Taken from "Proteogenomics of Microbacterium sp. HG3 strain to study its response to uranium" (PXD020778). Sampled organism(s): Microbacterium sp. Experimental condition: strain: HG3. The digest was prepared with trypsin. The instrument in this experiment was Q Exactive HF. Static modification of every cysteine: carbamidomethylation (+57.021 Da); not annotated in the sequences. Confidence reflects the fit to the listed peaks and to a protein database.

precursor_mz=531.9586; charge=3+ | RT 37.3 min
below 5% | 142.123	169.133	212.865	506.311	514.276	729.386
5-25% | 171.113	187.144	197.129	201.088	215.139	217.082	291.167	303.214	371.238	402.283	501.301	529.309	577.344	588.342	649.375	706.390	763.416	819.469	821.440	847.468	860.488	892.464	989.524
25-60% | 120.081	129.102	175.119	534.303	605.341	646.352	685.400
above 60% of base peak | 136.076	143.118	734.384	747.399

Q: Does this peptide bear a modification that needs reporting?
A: No, none to report.

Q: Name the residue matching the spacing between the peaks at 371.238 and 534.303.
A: Gap of 163.065 observed, consistent with residue mass 163.063 for tyrosine (Y).

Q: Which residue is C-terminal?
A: Arginine, written R.

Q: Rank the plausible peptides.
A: RITYAELTDEVKR
Probability correct: 99%
Next best: -

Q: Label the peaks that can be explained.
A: y1 +R (175.119), y2 +K (303.214), y3 +V (402.283), y5 +DE (646.352), y6 +T (747.399), y7 +L (860.488), y8 +E (989.524), b3 +RIT (371.238), b4 +Y (534.303), b5 +A (605.341), b6 +E (734.384), b7 +L (847.468), y6-H2O (729.386), a4 (506.311), a5 (577.344), a6 (706.390), a7 (819.469), int(IT-CO) (187.144), int(IT-H2O) (197.129), int(AE) (201.088), int(IT) (215.139), int(TD) (217.082), imm(Y) (136.076)

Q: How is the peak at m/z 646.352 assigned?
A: The ion at m/z 646.352 is y5, corresponding to the last 5 residues (DEVKR), charge 1+.

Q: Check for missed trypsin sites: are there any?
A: The number of missed sites is 2: after R1 and K12.

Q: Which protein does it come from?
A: Acetyl-coenzyme A synthetase (acsA, A0A4Y4B1X9, Microbacterium maritypicum), residues 109 to 121; number of other genes with the same peptide: 1.